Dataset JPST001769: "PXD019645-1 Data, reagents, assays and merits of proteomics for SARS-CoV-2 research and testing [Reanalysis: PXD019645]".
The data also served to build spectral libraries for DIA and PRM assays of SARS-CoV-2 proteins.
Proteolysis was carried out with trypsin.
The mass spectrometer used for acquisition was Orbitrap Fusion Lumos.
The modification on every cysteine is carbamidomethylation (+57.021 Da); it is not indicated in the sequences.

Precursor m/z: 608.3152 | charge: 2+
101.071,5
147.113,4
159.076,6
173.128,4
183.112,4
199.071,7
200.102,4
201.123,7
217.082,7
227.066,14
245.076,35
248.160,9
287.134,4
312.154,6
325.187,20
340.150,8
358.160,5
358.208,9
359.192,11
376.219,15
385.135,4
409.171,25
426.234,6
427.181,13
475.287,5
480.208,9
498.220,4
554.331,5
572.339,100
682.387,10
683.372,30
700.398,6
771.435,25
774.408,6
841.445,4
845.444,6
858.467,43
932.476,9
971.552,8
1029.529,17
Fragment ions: 147.113 [y1]; 248.160 [y2]; 376.219 [y3]; 475.287 [y4]; 572.339 [y5]; 700.398 [y6]; 771.435 [y7]; 858.467 [y8]; 971.552 [y9]; 245.076 [b2]; 358.160 [b3]; 358.208 [y3-H2O]; 359.192 [y3-NH3]; 554.331 [y5-H2O]; 682.387 [y6-H2O]; 683.372 [y6-NH3]; 841.445 [y8-NH3]; 227.066 [b2-H2O]; 340.150 [b3-H2O]; 427.181 [b4-H2O]; 498.220 [b5-H2O]; 217.082 [a2]; 159.076 [internal-SA]; 173.128 [internal-LS-CO]; 183.112 [internal-LS-H2O]; 200.102 [internal-AQ]; 201.123 [internal-LS]; 287.134 [internal-SAQ]; 325.187 [internal-QPV]; 426.234 [internal-PVQT]; 101.071 [immonium Q]
Sequences that fit:
- EDLSAQPVQTK (confident, 99%)
Mods: none; Calculated mass: 1214.6143 Da; Mass error: +1.3 ppm